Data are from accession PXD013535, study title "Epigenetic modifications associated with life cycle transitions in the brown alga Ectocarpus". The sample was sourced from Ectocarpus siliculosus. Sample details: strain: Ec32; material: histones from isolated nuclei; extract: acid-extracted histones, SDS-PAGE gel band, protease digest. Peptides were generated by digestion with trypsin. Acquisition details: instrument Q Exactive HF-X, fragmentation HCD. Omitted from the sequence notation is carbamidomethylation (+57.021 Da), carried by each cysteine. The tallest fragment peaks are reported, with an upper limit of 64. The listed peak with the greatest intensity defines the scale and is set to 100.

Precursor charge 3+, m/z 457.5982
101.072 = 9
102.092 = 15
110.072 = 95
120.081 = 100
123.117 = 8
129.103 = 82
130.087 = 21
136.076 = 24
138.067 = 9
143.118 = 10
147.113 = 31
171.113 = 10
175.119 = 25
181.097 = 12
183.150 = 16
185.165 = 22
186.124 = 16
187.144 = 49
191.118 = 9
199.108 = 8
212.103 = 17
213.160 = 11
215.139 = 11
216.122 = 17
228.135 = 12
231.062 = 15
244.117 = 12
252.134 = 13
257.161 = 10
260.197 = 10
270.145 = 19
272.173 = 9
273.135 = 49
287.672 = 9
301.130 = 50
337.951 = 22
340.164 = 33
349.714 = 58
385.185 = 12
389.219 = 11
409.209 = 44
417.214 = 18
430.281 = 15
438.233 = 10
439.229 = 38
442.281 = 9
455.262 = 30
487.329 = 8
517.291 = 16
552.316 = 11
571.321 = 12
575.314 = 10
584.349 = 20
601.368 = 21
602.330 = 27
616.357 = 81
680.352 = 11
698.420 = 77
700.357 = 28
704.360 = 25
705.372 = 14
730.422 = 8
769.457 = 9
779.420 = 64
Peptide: GKPTAFAPNQVIK
How sure: 99%
Other candidates: none found
Modifications: none | Precursor error: +0.7 ppm | Bond coverage: 8 of 12 | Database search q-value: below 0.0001 | Measured neutral mass: 1369.773 Da
What each peak is:
101.072 → imm. Q
120.081 → imm. F
129.103 → y1-H2O
130.087 → y1-NH3
147.113 → y1
186.124 → b2
228.135 → b5^2
252.134 → internal-PTA-H2O
260.197 → y2
270.145 → internal-PTA
340.164 → internal-PNQ
349.714 → y6^2
417.214 → internal-PTAF
438.233 → b5-NH3
439.229 → internal-PNQV
455.262 → b5
487.329 → y4
552.316 → internal-PNQVI
601.368 → y5
602.330 → b6
698.420 → y6
769.457 → y7